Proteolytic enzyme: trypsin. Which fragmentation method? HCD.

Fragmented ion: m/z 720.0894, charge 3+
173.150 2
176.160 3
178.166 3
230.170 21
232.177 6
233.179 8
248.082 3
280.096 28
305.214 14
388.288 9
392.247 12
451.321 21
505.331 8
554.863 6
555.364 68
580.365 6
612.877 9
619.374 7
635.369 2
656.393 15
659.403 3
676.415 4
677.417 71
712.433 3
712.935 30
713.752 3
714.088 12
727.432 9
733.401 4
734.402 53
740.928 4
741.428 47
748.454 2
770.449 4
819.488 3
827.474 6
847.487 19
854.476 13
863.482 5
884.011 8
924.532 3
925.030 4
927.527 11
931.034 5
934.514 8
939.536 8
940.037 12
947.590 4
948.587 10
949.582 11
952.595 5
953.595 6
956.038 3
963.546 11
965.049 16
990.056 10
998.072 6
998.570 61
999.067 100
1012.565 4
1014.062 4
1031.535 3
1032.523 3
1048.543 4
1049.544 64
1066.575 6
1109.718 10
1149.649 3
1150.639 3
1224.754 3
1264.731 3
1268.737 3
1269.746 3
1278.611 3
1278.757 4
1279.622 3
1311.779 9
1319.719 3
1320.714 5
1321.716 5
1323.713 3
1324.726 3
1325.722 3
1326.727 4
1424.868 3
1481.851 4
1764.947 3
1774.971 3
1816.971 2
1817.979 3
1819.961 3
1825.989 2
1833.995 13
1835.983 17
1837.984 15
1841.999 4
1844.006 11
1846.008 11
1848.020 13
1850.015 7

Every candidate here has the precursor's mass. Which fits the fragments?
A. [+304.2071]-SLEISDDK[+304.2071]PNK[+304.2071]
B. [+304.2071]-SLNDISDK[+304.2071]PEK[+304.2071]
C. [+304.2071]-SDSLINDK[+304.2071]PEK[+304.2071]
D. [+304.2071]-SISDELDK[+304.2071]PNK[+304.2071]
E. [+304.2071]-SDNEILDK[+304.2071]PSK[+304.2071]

[+304.2071]-SLNDISDK[+304.2071]PEK[+304.2071], option B.

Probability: 0.99
Marked peaks: 451.321 is y1; 580.365 is y2; 677.417 is y3; 1109.718 is y4; 555.364 is y4^2+; 1224.754 is y5; 612.877 is y5^2+; 1311.779 is y6; 656.393 is y6^2+; 1424.868 is y7; 712.935 is y7^2+; 770.449 is y8^2+; 827.474 is y9^2+; 884.011 is y10^2+; 392.247 is b1; 505.331 is b2; 619.374 is b3; 734.402 is b4; 847.487 is b5; 934.514 is b6; 1049.544 is b7; 1481.851 is b8; 741.428 is b8^2+; 854.476 is b10^2+; 659.403 is y3-H2O; 1031.535 is b7-H2O; 1032.523 is b7-NH3; 819.488 is a5; 714.088 is precursor-H2O^3+; 635.369 is internal SDK[+304.2071]; 748.454 is internal ISDK[+304.2071]; 305.214 is cleaved tag